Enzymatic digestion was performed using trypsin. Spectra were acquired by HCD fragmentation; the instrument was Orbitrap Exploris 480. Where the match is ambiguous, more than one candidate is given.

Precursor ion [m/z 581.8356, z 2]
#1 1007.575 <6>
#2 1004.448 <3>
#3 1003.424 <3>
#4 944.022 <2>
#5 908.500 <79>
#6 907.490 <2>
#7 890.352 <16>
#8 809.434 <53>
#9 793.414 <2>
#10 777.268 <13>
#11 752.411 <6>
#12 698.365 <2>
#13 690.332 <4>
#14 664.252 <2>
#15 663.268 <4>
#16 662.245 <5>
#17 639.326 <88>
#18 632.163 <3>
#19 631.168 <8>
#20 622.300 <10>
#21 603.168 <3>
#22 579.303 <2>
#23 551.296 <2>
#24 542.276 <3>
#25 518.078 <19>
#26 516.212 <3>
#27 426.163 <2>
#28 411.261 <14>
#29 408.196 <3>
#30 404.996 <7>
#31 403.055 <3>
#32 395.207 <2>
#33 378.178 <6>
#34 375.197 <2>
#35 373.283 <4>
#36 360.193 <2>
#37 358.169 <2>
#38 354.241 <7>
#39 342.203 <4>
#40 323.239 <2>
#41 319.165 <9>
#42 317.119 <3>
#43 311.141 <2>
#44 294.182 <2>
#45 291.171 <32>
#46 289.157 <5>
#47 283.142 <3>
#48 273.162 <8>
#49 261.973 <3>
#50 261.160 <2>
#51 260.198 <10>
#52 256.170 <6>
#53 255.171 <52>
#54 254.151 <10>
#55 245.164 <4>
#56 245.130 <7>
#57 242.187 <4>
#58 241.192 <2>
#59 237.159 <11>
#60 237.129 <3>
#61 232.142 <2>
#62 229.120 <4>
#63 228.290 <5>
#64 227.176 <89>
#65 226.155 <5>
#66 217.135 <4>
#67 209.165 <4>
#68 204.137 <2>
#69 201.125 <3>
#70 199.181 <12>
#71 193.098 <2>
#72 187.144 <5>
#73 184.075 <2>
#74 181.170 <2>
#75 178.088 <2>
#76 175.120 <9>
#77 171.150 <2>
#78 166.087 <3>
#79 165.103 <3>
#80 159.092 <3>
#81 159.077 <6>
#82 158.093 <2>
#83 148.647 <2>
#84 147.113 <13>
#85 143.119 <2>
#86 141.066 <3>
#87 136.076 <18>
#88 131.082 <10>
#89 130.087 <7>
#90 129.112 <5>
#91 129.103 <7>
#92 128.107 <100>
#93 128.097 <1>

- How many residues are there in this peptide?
  A total of 10 residues.

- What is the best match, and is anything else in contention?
  [Acetyl]-LVVGIPFYGR
P(correct): 85%
Competing matches: none close

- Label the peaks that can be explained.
  128.107: a1, 129.112: Imm-R, 136.076: Imm-Y, 158.093: y1-NH3, 175.120: y1, 217.135: PF-CO internal, 227.176: a2, 232.142: y2, 237.159: b2-H2O, 245.130: PF internal, 255.171: b2, 311.141: FY internal, 354.241: b3, 378.178: y3-NH3, 395.207: y3, 408.196: PFY internal, 411.261: b4, 542.276: y4, 622.300: y5-NH3, 639.326: y5, 752.411: y6, 809.434: y7, 908.500: y8, 1007.575: y9

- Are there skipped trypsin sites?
  No.